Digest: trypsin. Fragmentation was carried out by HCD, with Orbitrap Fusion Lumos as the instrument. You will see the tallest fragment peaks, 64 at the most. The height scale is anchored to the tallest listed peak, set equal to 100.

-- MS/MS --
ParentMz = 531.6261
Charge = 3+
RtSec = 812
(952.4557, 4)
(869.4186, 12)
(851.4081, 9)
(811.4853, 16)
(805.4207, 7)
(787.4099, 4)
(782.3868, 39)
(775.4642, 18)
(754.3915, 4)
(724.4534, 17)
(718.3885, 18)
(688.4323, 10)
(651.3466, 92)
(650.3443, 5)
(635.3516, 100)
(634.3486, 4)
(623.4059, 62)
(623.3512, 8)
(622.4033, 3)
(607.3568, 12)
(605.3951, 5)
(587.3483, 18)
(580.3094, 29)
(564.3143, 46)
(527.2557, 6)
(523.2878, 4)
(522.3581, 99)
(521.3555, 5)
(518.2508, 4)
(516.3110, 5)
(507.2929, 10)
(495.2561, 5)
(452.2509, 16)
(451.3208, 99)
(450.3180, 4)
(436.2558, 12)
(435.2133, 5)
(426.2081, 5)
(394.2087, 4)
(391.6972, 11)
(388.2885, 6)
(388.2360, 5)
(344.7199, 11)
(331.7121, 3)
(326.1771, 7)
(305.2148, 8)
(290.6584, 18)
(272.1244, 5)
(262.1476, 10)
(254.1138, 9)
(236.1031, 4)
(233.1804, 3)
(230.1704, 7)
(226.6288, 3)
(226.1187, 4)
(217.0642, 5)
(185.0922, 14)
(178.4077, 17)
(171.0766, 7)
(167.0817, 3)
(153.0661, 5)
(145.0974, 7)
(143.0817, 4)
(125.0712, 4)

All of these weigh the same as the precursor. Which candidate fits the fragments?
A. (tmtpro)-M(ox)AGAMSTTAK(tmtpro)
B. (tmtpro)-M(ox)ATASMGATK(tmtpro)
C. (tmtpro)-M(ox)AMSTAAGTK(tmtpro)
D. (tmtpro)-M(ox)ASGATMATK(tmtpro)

The answer is A. Matched fragment ions of the b and y series: 11 for A, 4 for B, 3 for C and 4 for D.

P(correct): 99%
Interpreted peaks: 451.3208 is y1; 522.3581 is y2; 651.3466 is b4; 623.4059 is y3; 782.3868 is b5; 580.3094 is b3; 718.3885 is b5-CH4SO; 587.3483 is b4-CH4SO; 724.4534 is y4; 811.4853 is y5; 452.2509 is b1; 869.4186 is b6; 851.4081 is b6-H2O; 623.3512 is a4; 305.2148 is cleaved tag; 805.4207 is b6-CH4SO; 516.3110 is b3-CH4SO; 605.3951 is y3-H2O; 952.4557 is b7-H2O; 523.2878 is b2; 754.3915 is a5